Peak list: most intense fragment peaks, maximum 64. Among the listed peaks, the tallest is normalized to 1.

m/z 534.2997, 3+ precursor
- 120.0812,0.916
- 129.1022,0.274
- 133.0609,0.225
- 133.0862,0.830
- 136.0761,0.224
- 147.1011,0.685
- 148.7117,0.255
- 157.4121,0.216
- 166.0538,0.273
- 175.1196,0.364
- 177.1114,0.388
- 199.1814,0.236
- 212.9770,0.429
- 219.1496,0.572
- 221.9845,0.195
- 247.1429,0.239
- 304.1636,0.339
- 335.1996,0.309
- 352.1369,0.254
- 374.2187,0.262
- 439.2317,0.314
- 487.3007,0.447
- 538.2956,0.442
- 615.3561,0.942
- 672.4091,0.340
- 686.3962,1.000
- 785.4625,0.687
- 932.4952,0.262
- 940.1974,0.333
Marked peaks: 175.12 (y1 +R), 374.22 (y3 +AQ), 487.30 (y4 +L), 615.36 (y5 +Q), 686.40 (y6 +A), 785.46 (y7 +V), 932.50 (y8 +M[Oxidation]), 439.23 (b5-18), 538.30 (b6-18)
Ranked matches:
  QSVAAVLM[Oxidation]VAQLAQR (99%)
Modifications: oxidation on M8 | Chemical formula: C68H121N21O21S | Theoretical neutral mass: 1599.8767 Da | Matched intensity: 39% | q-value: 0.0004 | Measured neutral mass: 1599.877 Da | Residues whose order the peaks leave open: Q1-L7, A13-Q14

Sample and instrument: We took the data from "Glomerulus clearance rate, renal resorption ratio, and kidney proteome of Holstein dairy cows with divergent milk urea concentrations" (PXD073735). The origin of the sample is Bos taurus. Sample conditions: strain: German Holstein; material: kidney cortex and medulla; medium: total mixed ration, 15% crude protein. Digestion enzyme: trypsin. Acquisition was done on Q Exactive HF.